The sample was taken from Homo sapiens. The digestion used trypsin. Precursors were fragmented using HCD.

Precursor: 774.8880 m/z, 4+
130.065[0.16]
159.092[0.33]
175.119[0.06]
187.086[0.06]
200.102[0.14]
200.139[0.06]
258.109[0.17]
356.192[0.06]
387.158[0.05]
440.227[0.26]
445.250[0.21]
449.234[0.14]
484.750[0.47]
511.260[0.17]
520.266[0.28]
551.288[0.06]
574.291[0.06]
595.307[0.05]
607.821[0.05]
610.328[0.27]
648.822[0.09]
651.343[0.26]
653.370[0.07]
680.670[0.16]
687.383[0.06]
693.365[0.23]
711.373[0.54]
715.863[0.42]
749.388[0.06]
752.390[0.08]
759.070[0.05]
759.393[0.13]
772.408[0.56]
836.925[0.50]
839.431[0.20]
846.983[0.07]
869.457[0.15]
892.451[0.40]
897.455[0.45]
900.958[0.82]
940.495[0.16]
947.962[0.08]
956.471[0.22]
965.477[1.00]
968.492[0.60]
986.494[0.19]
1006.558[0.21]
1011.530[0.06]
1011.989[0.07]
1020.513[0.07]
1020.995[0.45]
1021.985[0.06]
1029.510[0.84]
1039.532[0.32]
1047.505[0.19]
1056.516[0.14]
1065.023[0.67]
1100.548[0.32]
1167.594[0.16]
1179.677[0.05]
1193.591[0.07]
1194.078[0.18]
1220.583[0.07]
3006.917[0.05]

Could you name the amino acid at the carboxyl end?
Residue: arginine (R).

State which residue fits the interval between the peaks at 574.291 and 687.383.
Taking the difference yields 113.092, in agreement with leucine or isoleucine (L/I), residue mass 113.084.

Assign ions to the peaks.
  965.48 y16++
  1029.51 y17++
  900.96 y15++
  1065.02 y18++
  968.49 b8
  772.41 y13++
  711.37 b6
  836.93 y14++
  484.75 b8++
  1021.00 y17-NH3++
  897.46 b7
  715.86 y12++
  892.45 y15-NH3++
  159.09 immonium W
  1039.53 b9
  1100.55 y19++
  520.27 b9++
  610.33 b5
  440.23 b7-H2O++
  651.34 y11++
  693.37 b6-H2O
  956.47 y16-H2O++
  445.25 y4
  258.11 internal EQ
  511.26 b4
  1167.59 b10
  940.50 a8
  869.46 a7
  449.23 b7++
  200.10 internal AQ
  1056.52 y18-NH3++
  648.82 b11++
  1193.59 y20++
  1020.51 y17-H2O++
  356.19 b6++
  551.29 y9++
  1011.53 a9
  574.29 y5
  687.38 y6
  175.12 y1
  607.82 y10++

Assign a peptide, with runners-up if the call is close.
RPEQVTWAAQEQELESLREQ[+0.9840]LEGVNR (0.99)

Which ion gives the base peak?
Peak m/z 965.477 -> y16++: the last 16 residues (EQELESLREQLEGVNR), charge 2+.

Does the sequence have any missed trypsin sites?
Total missed: 1 (after R18).

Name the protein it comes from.
Coiled-coil domain-containing protein 22 (CCDC22, O60826), residues 321 to 346.

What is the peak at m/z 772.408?
The peak at m/z 772.408 is assigned to y13++, which represents the last 13 residues (LESLREQLEGVNR), charge 2+.